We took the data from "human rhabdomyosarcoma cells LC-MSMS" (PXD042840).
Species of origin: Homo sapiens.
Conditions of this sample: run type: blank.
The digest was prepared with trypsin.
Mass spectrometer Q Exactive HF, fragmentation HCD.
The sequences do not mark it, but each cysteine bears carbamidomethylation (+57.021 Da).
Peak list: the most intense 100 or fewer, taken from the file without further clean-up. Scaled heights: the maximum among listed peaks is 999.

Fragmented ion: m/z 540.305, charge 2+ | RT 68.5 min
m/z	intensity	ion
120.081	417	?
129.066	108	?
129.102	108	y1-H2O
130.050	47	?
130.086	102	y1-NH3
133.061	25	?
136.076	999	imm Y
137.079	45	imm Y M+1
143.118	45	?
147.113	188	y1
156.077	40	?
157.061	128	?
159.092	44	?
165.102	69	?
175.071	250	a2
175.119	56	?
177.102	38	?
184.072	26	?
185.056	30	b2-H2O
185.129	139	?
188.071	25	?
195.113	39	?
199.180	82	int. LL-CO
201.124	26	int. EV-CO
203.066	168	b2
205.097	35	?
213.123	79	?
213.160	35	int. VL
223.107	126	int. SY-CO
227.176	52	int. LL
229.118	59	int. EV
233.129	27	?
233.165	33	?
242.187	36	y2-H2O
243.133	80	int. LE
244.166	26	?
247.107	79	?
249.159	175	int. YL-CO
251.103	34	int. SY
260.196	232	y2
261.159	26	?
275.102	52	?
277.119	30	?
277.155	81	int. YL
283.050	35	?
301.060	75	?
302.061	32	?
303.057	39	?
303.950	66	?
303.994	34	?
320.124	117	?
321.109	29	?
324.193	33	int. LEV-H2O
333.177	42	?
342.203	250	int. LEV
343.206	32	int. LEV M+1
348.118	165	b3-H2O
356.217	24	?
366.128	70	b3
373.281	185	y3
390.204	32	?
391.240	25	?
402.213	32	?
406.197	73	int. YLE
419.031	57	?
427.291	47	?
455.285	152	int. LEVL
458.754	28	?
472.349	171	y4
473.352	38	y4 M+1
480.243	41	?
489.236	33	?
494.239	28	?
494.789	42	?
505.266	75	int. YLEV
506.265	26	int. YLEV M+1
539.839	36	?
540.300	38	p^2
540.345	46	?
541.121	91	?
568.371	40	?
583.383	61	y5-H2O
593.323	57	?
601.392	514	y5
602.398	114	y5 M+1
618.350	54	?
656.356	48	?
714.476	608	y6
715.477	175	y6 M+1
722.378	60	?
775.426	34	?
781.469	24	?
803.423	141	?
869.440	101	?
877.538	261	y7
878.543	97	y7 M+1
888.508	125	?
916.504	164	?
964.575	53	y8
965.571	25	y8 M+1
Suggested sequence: N(deam)SYLEVLLK
P(correct): 0.99
PTMs: deamidation on N1
Matched intensity: 64%
Backbone bonds with an ion: 8 of 8
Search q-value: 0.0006
Taxon: Homo sapiens